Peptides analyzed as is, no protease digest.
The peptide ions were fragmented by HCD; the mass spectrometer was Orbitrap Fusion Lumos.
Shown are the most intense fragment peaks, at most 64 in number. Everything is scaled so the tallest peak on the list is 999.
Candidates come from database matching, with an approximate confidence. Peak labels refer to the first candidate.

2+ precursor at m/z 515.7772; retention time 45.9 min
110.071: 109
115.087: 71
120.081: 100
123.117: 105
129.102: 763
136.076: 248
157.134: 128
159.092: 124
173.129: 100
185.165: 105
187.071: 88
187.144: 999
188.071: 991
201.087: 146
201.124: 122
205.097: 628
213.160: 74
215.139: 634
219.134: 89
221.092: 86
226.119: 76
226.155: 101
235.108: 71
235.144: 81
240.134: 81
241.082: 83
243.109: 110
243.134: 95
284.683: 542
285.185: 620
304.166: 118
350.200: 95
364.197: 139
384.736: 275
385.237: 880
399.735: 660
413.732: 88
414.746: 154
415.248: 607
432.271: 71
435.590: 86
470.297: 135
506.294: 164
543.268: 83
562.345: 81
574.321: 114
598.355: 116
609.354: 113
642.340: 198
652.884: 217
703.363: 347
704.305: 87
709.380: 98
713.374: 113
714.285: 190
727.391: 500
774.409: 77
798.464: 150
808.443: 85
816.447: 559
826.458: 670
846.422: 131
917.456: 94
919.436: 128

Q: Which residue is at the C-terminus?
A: Tryptophan [W].

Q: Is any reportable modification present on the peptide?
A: No, none to report.

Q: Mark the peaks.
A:
205.10	y1 +W
304.17	y2 +V
846.42	y7
917.46	y8 +A
727.39	b7
364.20	b7^2
826.46	b8 +V
413.73	b8^2
432.27	b4-18
709.38	b7-18
808.44	b8-18
157.13	a2
798.46	a8
110.07	H immonium
136.08	Y immonium
159.09	W immonium

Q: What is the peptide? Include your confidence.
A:
  LAKHGGYVW: 98%

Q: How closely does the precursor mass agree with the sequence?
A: theoretical_mz=515.7771; error=+0.2 ppm.

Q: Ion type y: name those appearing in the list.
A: y1, y2, y7 and y8.

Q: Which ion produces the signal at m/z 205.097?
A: m/z 205.097, ion y1, the last residue (W), charge 1+.

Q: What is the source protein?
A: Endothelial PAS domain-containing protein 1 (EPAS1, Q99814), residues 310 to 318.